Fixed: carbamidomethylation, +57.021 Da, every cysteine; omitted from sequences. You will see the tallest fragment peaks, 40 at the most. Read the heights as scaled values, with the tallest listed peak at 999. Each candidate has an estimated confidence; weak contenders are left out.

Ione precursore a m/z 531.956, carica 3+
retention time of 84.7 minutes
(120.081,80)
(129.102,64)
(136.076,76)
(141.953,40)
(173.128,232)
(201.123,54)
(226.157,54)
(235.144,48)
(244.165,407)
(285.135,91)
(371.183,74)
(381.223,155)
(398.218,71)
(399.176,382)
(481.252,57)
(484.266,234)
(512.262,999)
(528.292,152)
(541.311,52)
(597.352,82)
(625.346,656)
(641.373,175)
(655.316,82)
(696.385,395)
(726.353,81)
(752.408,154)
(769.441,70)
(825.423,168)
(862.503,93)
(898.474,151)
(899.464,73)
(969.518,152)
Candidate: HGGFLLAEQLFHPK
ID confidence: 99%
Theoretical neutral mass: 1592.8463 Da | Bonds covered: 9 of 13 | From protein: Gem-associated protein 4 (GEMIN4, P57678) | Species: Homo sapiens | Cleavage: one end was not made by the enzyme
Peaks accounted for: 244.165 y2, 381.223 y3, 528.292 y4, 641.373 y5, 769.441 y6, 898.474 y7, 969.518 y8, 399.176 b4, 512.262 b5, 625.346 b6, 696.385 b7, 825.423 b8, 129.102 y1-H2O, 226.157 y2-H2O, 752.408 y6-NH3, 371.183 a4, 484.266 a5, 597.352 a6, 285.135 FH internal, 398.218 LFH internal, 120.081 imm(F)

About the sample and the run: The sample was taken from Homo sapiens. Experimental condition: strain: HepG2; material: cell lysate; extract: anti-Flag pull-down; time: 24 h after adenovirus. The protein sample was treated with trypsin for digestion. Instrument: Orbitrap Fusion, HCD.